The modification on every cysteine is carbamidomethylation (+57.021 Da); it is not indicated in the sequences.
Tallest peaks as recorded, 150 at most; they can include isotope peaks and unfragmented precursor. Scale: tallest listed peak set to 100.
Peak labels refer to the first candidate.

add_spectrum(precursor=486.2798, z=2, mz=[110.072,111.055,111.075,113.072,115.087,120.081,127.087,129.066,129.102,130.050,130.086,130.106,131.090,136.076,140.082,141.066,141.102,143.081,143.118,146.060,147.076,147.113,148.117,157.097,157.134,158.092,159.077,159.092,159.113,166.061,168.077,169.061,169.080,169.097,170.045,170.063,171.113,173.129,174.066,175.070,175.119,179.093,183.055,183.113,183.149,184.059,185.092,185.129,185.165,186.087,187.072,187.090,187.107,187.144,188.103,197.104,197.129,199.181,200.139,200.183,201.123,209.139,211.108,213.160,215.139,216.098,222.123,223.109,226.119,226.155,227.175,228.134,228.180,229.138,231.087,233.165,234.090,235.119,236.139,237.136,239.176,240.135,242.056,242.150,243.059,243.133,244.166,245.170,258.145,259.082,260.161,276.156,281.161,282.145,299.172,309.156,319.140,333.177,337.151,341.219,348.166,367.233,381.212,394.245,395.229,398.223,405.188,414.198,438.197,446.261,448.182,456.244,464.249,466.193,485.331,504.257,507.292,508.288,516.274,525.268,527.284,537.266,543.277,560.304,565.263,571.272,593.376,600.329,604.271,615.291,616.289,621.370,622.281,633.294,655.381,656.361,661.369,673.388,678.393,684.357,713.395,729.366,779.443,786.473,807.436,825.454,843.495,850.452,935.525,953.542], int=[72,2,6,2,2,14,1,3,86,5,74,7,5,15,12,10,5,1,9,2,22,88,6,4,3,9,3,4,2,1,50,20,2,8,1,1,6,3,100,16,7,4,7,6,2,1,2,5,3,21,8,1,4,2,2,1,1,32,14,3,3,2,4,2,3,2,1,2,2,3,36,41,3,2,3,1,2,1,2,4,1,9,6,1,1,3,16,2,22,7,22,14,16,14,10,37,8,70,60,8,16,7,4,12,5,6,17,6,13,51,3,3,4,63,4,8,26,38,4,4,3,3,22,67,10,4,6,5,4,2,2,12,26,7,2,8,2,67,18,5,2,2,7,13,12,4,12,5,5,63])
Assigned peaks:
y1	147.113
y2	276.156
y3	333.177
y4	446.261
y5	560.304
y6	673.388
y7	786.473
y8	843.495
b2	186.087
b3	299.172
b8	825.454
y1-H2O	129.102
y1-NH3	130.086
y2-H2O	258.145
y5-NH3	543.277
y6-H2O	655.381
y6-NH3	656.361
b2-H2O	168.077
b2-NH3	169.061
b3-H2O	281.161
b3-NH3	282.145
b4-H2O	394.245
b4-NH3	395.229
b5-H2O	508.288
b6-H2O	621.370
b7-H2O	678.393
b8-H2O	807.436
a2	158.092
GI-CO internal	143.118
GE-CO internal	159.077
GI internal	171.113
GE internal	187.072
IL-CO internal	199.181
LN-CO internal	200.139
IL internal	227.175
LN internal	228.134
ILN internal	341.219
NLGE internal	414.198
y1-H2O isotope	130.106
y1-NH3 isotope	131.090
y1 isotope	148.117
b2-H2O isotope	169.080
b2 isotope	187.090
IL-CO internal isotope	200.183
IL internal isotope	228.180
LN internal isotope	229.138
Sequence: QGILNLGEK, probability 99%
PTMs: none
Formula: C42H74N12O14
Calculated monoisotopic mass: 970.5447 Da
Precursor mass error: +0.3 ppm
Explained intensity: 53%
Cleavages seen: 8 of 8
Measured neutral mass: 970.545 Da

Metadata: The study's record names Spodoptera frugiperda and Trichoplusia ni. Conditions of this sample: strain: Sf21; material: cells; extract: tryptic peptides, high pH reversed-phase prefractionated; method: MaxQuant Andromeda peak list, HCD FTMS. enzyme=trypsin. These are deconvoluted peaks, so an ion of higher charge, the precursor included, can appear at its 1+ m/z.